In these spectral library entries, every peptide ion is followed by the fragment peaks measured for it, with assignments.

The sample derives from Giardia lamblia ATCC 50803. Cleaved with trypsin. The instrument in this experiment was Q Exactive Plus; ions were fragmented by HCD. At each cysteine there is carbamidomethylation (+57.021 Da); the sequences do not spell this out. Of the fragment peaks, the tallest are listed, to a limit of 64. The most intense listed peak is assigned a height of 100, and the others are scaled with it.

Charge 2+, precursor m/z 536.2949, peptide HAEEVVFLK
84.05: 11.4 "imm E-H2O"
84.08: 24.5 "imm K-NH3"
86.10: 100.0 "imm L/I"
87.06: 5.5
88.04: 4.9
101.07: 8.2
102.06: 7.8 "imm E"
104.05: 3.5
110.07: 48.7 "imm H"
120.08: 32.7 "imm F"
121.08: 11.2
129.10: 35.0 "y1-H2O"
130.09: 15.1 "y1-NH3"
133.04: 4.5
133.08: 3.1
136.08: 20.7
141.07: 3.3
143.12: 7.1
145.10: 7.4
147.11: 28.7 "y1"
157.13: 6.4
159.08: 4.0
171.11: 5.3
173.09: 4.3
173.13: 7.3
175.12: 10.7
181.11: 7.8 "a2"
183.15: 4.0
185.09: 3.9
185.13: 5.5
185.16: 3.1
186.09: 3.4
187.14: 3.2
195.11: 5.0
199.18: 4.6
200.14: 4.3
201.12: 5.3
209.10: 18.7 "b2"
213.09: 4.6
215.14: 3.3
216.14: 3.4
223.11: 3.9
226.12: 4.4
228.13: 3.5
240.13: 7.1
249.16: 4.1
256.17: 3.4
258.14: 5.6
260.20: 9.1 "y2"
299.06: 12.6
306.16: 5.5
319.71: 3.3
407.27: 5.9 "y3"
415.04: 3.1
464.74: 6.5
467.19: 4.5 "b4"
566.25: 8.3 "b5"
617.33: 6.0
665.33: 16.2 "b6"
700.27: 4.6
716.39: 3.7
812.39: 8.7 "b7"
863.49: 5.1 "y7"
934.52: 6.4 "y8"
Match probability: 0.99

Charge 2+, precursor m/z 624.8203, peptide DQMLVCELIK
87.10: 2.6
88.04: 12.0 "a1"
101.07: 5.9 "imm Q"
102.06: 3.7 "imm E"
104.05: 9.1 "imm M"
110.07: 4.4
120.08: 13.1
129.07: 5.2
129.10: 8.8 "y1-H2O"
130.09: 7.8 "y1-NH3"
133.04: 2.7 "imm C(cam)"
133.06: 47.3
136.08: 8.5
143.12: 3.2
147.11: 14.3 "y1"
175.12: 3.6
184.07: 2.8
185.16: 2.5
187.11: 2.3
187.14: 6.9
199.18: 3.8 "internal LI-CO"
200.14: 3.6
201.12: 3.5
209.06: 5.5
215.14: 5.6 "internal EL-CO"
216.10: 6.6 "a2"
217.14: 6.2 "internal ML-CO"
225.04: 2.4
226.08: 10.5 "b2-H2O"
227.07: 16.8 "b2-NH3"
227.17: 2.5 "internal LI"
228.13: 2.5
239.09: 4.0
243.13: 2.7 "internal EL"
244.09: 100.0 "b2"
245.13: 4.8 "internal ML"
260.11: 2.8 "internal QM"
260.20: 6.8 "y2"
282.11: 2.6
290.08: 5.9 "internal CE"
298.14: 2.4
318.18: 2.7
330.11: 3.3
340.09: 2.6
358.11: 4.8 "b3-NH3"
373.28: 6.2 "y3"
375.13: 21.0 "b3"
389.15: 5.6 "internal VCE"
403.16: 13.0 "internal CEL"
488.21: 3.4 "b4"
502.23: 11.5 "internal LVCE"
502.32: 4.4 "y4"
516.25: 4.3 "internal CELI"
587.33: 2.5
615.32: 6.5
633.27: 2.8
662.35: 22.6 "y5"
696.41: 2.4
728.40: 2.7
746.35: 3.8
761.42: 35.5 "y6"
874.51: 27.5 "y7"
891.47: 3.2
1005.55: 24.0 "y8"
Match probability: 0.99

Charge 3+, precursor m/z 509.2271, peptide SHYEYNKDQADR
110.07: 34.7 "imm H"
115.09: 4.4
127.05: 5.1
129.07: 6.6
129.10: 58.9
130.09: 8.5
132.01: 5.7
133.04: 13.9
136.08: 28.0 "imm Y"
143.12: 9.3
145.06: 10.6
147.11: 14.9
149.04: 4.8
152.08: 4.8
158.09: 5.0 "y1-NH3"
159.08: 3.0
159.11: 7.5
166.06: 8.4
167.09: 9.5
171.11: 6.5
173.06: 12.0
175.12: 34.8 "y1"
179.09: 7.4
185.16: 11.8
195.09: 11.0
197.10: 23.6 "a2"
207.09: 7.1 "b2-H2O"
208.07: 20.8
216.10: 2.9 "internal DQ-CO"
225.10: 100.0 "b2"
226.12: 21.3
244.09: 4.8 "internal DQ"
258.15: 5.4
265.12: 16.2 "internal YE-CO"
288.08: 6.8
293.11: 18.6 "internal YE"
358.18: 4.2 "y6-NH3++"
361.18: 13.1 "y3"
366.68: 6.2 "y6++"
388.16: 16.5 "b3"
423.71: 4.1 "y7++"
459.19: 9.7
472.22: 9.9 "y4-NH3"
480.22: 16.8 "y11+++"
481.82: 6.0
489.24: 35.0 "y4"
502.70: 7.8
503.21: 6.4
505.24: 15.3 "y8++"
517.20: 13.3 "b4"
519.22: 5.8 "b8++"
560.75: 10.3 "y9-H2O++"
569.76: 10.8 "y9++"
604.27: 46.7 "y5"
642.78: 10.4 "y10-NH3++"
651.29: 42.1 "y10++"
655.29: 5.7
660.28: 6.2
680.27: 5.4 "b5"
698.31: 4.3
732.37: 12.5 "y6"
846.41: 9.8 "y7"
917.36: 8.7
1009.47: 10.3 "y8"
Match probability: 0.99

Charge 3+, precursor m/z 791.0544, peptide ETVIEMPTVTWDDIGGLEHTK
175.12: 16.4
181.10: 19.0
185.09: 27.8
185.17: 27.6
199.11: 16.2
199.18: 100.0
201.12: 29.6
203.10: 14.9 "a2"
213.09: 62.6 "b2-H2O"
213.16: 23.8
215.14: 28.1
227.10: 15.5
227.18: 40.0
229.12: 18.8
230.08: 16.9
231.10: 27.7 "b2"
234.14: 29.0
243.13: 51.9
244.17: 21.7
280.17: 19.5
294.14: 17.7
312.16: 64.4 "b3-H2O"
330.17: 24.1 "b3"
342.20: 33.7 "internal VIE"
381.21: 16.1
385.22: 16.4 "y3"
397.24: 22.6
399.23: 17.9 "internal PTVT"
425.24: 29.0 "b4-H2O"
469.28: 17.2
535.31: 19.1
536.31: 19.2
606.34: 20.6
607.36: 28.0
684.36: 17.1 "y6"
695.03: 16.7
695.36: 26.4
720.43: 17.0
741.39: 48.7 "y7"
742.39: 20.4
781.40: 22.0
781.91: 50.0
782.39: 15.9 "b7-H2O"
821.48: 26.7
822.49: 34.1
825.91: 23.3 "y15-H2O++"
834.92: 88.1 "y15++"
854.47: 18.6 "y8"
900.44: 22.8 "y16++"
900.94: 31.2 "y16++ isotope"
935.50: 24.9
936.51: 63.2
937.51: 72.3
969.51: 26.1 "y9"
1084.53: 42.0 "y10"
1085.52: 28.0
1122.58: 17.2
1123.60: 39.0
1237.63: 25.1
1270.60: 43.2 "y11"
1352.67: 48.7
1353.66: 81.3 "y12-H2O"
1371.66: 71.8 "y12"
1668.81: 16.6 "y15"
Match probability: 0.99

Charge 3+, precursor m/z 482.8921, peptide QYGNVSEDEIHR
101.07: 22.4 "a1"
102.06: 25.0 "imm E"
110.07: 25.0 "imm H"
116.07: 8.2
120.08: 73.0
129.10: 53.4
130.09: 12.6
136.08: 52.0 "imm Y"
143.08: 9.7
147.11: 18.4
161.09: 8.4
169.13: 20.8
171.08: 8.0
172.07: 20.6
175.12: 44.6 "y1"
187.14: 13.3
189.09: 16.5
197.13: 58.0
199.07: 8.9
201.12: 11.8
215.14: 18.7
217.08: 12.7
217.14: 15.0
219.15: 24.6
221.13: 100.0
226.12: 11.3
233.17: 9.1
247.11: 42.7
249.12: 17.4
264.13: 9.0 "a2"
275.10: 13.8 "b2-NH3"
284.16: 9.1
296.20: 16.7
299.64: 25.9
307.14: 9.1
308.64: 8.1
312.18: 23.8 "y2"
336.18: 13.0
365.55: 15.6
390.69: 8.8 "y6-H2O++"
401.15: 9.6
414.57: 13.5
425.26: 17.6 "y3"
443.21: 17.7 "y7++"
445.18: 18.2 "b4-H2O"
448.26: 9.2
454.75: 15.8
459.27: 20.1
544.25: 13.4 "b5-H2O"
547.82: 27.3
554.31: 17.2 "y4"
598.27: 8.1
621.35: 10.0
666.35: 11.8
669.33: 31.8 "y5"
671.35: 57.3
672.34: 12.6
717.40: 8.1
718.38: 13.3
779.43: 10.6
798.37: 21.8 "y6"
799.46: 11.2
885.40: 17.8 "y7"
898.51: 23.4
Match probability: 0.99

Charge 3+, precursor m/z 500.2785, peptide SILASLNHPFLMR
104.05: 4.3 "imm M"
110.07: 16.4 "imm H"
120.08: 25.9 "imm F"
123.04: 3.7
123.08: 6.2
128.11: 3.8
129.10: 10.1
130.09: 4.4
132.10: 3.8
133.04: 8.6
136.08: 29.1
139.08: 3.3
143.12: 6.6
147.11: 6.4
157.13: 20.7 "internal LA-CO"
159.09: 3.6
169.09: 4.3
171.11: 3.3
173.13: 100.0 "a2"
175.12: 15.6 "y1"
183.15: 6.6
185.13: 10.8 "internal LA"
185.16: 3.8
187.11: 4.9
187.14: 3.8
199.18: 3.5 "internal IL-CO"
201.12: 45.0 "b2"
211.09: 4.1
211.14: 3.4
213.09: 3.4
215.14: 4.7
227.17: 3.4 "internal IL"
229.12: 4.0
230.11: 16.4
250.15: 3.6
252.11: 4.1 "internal NH"
254.15: 6.2 "internal LAS-H2O"
272.16: 6.2 "internal LAS"
311.15: 5.2
313.12: 4.3
314.21: 3.5 "b3"
398.22: 6.2
400.71: 4.6 "y6++"
410.18: 4.2
413.17: 9.8
416.26: 5.0
448.69: 24.7
523.26: 3.5
549.29: 3.3 "y4-NH3"
557.79: 12.1 "y9++"
566.31: 4.1 "y4"
584.81: 5.0 "y10-NH3++"
585.30: 3.4
593.31: 12.5 "y10++"
608.35: 4.2
630.31: 3.3
636.35: 3.7
649.86: 15.5 "y11++"
663.36: 42.5 "y5"
665.36: 4.1
695.76: 10.6
800.43: 9.8 "y6"
914.47: 9.5 "y7"
1114.58: 3.8 "y9"
Match probability: 0.99